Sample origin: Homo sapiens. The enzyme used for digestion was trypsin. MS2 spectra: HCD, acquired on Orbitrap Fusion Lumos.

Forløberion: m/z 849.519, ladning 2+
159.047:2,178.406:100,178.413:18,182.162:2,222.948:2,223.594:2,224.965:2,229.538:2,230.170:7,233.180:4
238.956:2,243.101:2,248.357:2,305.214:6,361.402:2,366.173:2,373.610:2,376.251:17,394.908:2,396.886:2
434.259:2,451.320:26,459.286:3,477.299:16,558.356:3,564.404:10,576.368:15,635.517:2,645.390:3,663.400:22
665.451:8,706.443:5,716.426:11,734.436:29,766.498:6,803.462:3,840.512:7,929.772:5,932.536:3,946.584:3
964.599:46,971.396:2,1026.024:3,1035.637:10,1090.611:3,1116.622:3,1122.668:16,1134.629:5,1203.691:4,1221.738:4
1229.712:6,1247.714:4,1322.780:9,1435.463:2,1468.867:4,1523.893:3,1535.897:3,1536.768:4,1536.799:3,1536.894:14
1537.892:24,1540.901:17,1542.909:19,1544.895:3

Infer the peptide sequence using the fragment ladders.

The precursor ion at m/z 849.519 carries charge 2+, so its neutral mass is 1697.023 Da.

Reading the y ions from the C-terminus, with water plus a proton (19.018) as the start:
y1 451.320: +432.302 = K(+304.21)
y2 564.404: +113.084 = L/I
y3 665.451: +101.047 = T
y4 766.498: +101.047 = T
y6 964.599: +198.101 = perhaps P + T (order unknown)
y7 1035.637: +71.038 = A
y8 1122.668: +87.031 = S
y9 1221.738: +99.070 = V
y10 1322.780: +101.042 = T
End of the y ladder to MH+: 375.25 = A with the terminal +304.21

The b series goes from the N-terminus, and its starting value is a proton (1.007):
b1 376.251: +375.244 = A with the terminal +304.21
b2 477.299: +101.048 = T
b3 576.368: +99.069 = V
b4 663.400: +87.032 = S
b5 734.436: +71.036 = A
b7 932.536: +198.100 = perhaps P + T (order unknown)
b9 1134.629: +202.093 = perhaps A + M, or T + T (order unknown)
b10 1247.714: +113.085 = L/I
From the last b ion to the whole peptide (MH+ - H2O): 432.31 = K(+304.21)

That gives (+304.21)-ATVSA(198.100 Da)TTLK(+304.21); these steps do not settle the rest. I and L are not distinguished.

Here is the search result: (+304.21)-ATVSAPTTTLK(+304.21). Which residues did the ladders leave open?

The gap of 198.100 is PT, calculated 198.100.
Its calculated mass is 1697.022 Da, and the precursor gives 1697.023.

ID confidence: almost certain
Interpreted peaks:
305.214: intact tag
376.251: b1
451.320: y1
459.286: b2-18
477.299: b2
558.356: b3-18
564.404: y2
576.368: b3
645.390: b4-18
663.400: b4
665.451: y3
706.443: a5
716.426: b5-18
734.436: b5
766.498: y4
840.512: parent-18^2
932.536: b7
946.584: y6-18
964.599: y6
1035.637: y7
1116.622: b9-18
1122.668: y8
1134.629: b9
1221.738: y9
1229.712: b10-18
1247.714: b10
1322.780: y10